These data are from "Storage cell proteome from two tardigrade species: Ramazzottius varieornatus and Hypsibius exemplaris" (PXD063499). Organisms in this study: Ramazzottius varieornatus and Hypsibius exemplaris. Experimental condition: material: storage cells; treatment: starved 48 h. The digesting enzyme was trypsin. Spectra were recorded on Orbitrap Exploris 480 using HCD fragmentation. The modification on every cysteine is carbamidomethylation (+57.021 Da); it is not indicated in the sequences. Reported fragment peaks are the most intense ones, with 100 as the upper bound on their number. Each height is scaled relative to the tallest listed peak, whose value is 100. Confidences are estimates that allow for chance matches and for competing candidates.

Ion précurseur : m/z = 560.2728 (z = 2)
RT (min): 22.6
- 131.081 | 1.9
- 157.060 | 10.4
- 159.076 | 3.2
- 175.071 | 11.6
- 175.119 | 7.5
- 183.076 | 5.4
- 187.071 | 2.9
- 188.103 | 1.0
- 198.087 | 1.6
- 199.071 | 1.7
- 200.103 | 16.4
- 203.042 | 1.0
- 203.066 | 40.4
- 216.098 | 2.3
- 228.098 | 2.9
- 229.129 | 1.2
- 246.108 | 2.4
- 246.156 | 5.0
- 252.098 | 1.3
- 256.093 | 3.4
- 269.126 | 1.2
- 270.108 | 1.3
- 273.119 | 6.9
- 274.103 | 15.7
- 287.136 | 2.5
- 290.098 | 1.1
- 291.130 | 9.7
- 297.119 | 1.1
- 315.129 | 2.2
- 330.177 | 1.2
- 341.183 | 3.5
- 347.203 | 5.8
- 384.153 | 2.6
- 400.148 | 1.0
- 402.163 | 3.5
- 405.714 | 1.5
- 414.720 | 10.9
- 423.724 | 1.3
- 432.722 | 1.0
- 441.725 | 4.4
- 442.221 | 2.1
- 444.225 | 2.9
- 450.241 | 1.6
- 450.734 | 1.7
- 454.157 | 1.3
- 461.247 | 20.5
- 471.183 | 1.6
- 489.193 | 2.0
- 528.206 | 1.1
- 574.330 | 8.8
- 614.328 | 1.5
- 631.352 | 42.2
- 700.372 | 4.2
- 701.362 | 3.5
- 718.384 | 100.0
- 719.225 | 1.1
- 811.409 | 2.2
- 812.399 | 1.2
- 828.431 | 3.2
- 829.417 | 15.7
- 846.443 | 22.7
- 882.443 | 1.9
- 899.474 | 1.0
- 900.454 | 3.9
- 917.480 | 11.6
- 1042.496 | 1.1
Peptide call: SDAQSGINTAR
Confidence: 99%
Theoretical neutral mass: 1118.5316 Da; Precursor mass error: -0.5 ppm; Intensity explained: 87%; Bond coverage: 9 of 10; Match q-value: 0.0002; Organism: Ramazzottius varieornatus; Observed mass: 1118.531 Da; Residues whose order the peaks leave open: S1-D2
Matched peaks: 159.076 (internal DA-28), 175.071 (a2), 175.119 (y1), 187.071 (internal DA), 188.103 (internal QS-28), 198.087 (internal QS-18), 200.103 (internal AQ), 203.066 (b2), 216.098 (internal QS), 229.129 (y2-17), 246.108 (a3), 246.156 (y2), 256.093 (b3-18), 269.126 (internal AQS-18), 273.119 (internal QSG), 274.103 (b3), 287.136 (internal AQS), 315.129 (internal DAQ), 330.177 (y3-17), 347.203 (y3), 384.153 (b4-18), 402.163 (b4), 414.720 (y8-18(2+)), 423.724 (y8(2+)), 444.225 (y4-17), 450.241 (y9-18(2+)), 450.734 (y9-17(2+)), 461.247 (y4), 471.183 (b5-18), 489.193 (b5), 528.206 (b6-18), 574.330 (y5), 614.328 (y6-17), 631.352 (y6), 700.372 (y7-18), 701.362 (y7-17), 718.384 (y7), 828.431 (y8-18), 829.417 (y8-17), 846.443 (y8), 899.474 (y9-18), 900.454 (y9-17), 917.480 (y9)